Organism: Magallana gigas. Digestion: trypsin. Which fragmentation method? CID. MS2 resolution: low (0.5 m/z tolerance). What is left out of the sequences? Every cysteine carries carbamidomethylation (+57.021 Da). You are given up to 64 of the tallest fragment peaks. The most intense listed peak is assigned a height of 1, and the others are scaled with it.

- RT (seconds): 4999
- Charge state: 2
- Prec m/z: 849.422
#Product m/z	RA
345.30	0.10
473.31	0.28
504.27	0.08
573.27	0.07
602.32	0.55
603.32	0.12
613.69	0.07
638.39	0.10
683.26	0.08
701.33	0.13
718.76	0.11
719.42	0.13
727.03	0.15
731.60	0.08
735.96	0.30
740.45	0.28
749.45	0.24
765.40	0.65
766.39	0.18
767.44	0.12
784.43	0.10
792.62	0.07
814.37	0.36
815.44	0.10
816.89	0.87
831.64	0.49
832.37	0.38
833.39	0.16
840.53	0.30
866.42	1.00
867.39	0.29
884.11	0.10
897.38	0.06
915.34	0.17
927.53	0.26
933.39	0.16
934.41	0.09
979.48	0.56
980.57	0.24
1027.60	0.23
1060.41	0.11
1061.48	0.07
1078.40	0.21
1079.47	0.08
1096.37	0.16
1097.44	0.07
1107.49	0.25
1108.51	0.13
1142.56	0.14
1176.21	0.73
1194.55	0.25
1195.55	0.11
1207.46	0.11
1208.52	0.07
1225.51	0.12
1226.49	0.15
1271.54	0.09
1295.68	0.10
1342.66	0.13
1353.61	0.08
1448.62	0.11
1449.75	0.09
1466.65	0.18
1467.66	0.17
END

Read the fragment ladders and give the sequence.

Neutral mass 1696.829 Da (precursor m/z 849.422, 2+).

y series | from C-terminus | start H2O + H+ (19.018):
y 345.30: +326.28 = maybe Y + Y
y 473.31: +128.01 = K/Q
y 602.32: +129.01 = E
y 765.40: +163.08 = Y
y 866.42: +101.02 = T
y 979.48: +113.06 = L/I
y 1107.49: +128.01 = K/Q
y 1194.55: +87.06 = S
y 1295.68: +101.13 = T
Step from the last y ion to MH+: 402.16 = a gap, left open

The b series goes from the N-terminus, and its starting value is a proton (1.007):
b 504.27: +503.26 = a gap, left open
b 719.42: +215.15 = a gap, perhaps K/Q + S, or N + T
b 832.37: +112.95 = L/I
b 933.39: +101.02 = T
b 1096.37: +162.98 = Y
b 1225.51: +129.14 = E
b 1353.61: +128.10 = K/Q
b 1466.65: +113.04 = L/I
Interval from the last b ion to the full peptide (MH+ less H2O): 213.18 = a gap, perhaps G + R, or N + V

Putting the steps together: <gap 402.16>TS(K/Q)LTYE(K/Q)L<gap 213.18>. This is not a full sequence. Each L may be isoleucine.

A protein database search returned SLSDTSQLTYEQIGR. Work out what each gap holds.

402.16 = SLSD (calculated 402.175)
213.18 = GR (calculated 213.123)
Peptide mass: 1696.827 Da (calculated).

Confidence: high
Interpreted peaks: y3 (345.30) | y4 (473.31) | y5 (602.32) | y6 (765.40) | y7 (866.42) | y8 (979.48) | y9 (1107.49) | y10 (1194.55) | y11 (1295.68) | y13^2 (749.45) | b5 (504.27) | b7 (719.42) | b8 (832.37) | b9 (933.39) | b10 (1096.37) | b11 (1225.51) | b12 (1353.61) | b13 (1466.65) | b6-H2O (573.27) | b7-H2O (701.33) | b8-H2O (814.37) | b9-H2O (915.34) | b10-H2O (1078.40) | b11-H2O (1207.46) | b13-H2O (1448.62) | parent-H2O^2 (840.53) | y5 isotope (603.32) | y6 isotope (766.39) | b8-H2O isotope (815.44) | b8 isotope (833.39) | y7 isotope (867.39) | b9 isotope (934.41) | y8 isotope (980.57) | b10 isotope (1097.44) | y9 isotope (1108.51) | y10 isotope (1195.55) | b13-H2O isotope (1449.75) | b13 isotope (1467.66)